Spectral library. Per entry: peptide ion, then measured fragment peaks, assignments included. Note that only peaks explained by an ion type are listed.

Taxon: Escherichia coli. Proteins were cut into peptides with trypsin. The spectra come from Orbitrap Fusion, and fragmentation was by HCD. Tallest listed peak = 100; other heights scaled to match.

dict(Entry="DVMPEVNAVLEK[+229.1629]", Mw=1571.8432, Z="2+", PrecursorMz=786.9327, msms=[(187.107, 49, "a2"), (215.102, 31, "b2"), (285.155, 16, "internal VNA"), (326.170, 38, "internal PEV"), (358.142, 11, "internal MPE"), (376.281, 53, "y1"), (440.213, 13, "internal PEVN"), (505.324, 55, "y2"), (511.250, 24, "internal PEVNA"), (618.407, 100, "y3"), (717.476, 56, "y4"), (885.530, 4, "y6-NH3"), (902.555, 54, "y6"), (1001.623, 25, "y7"), (1130.666, 8, "y8"), (1227.718, 45, "y9")])
Certainty: almost certain, 99%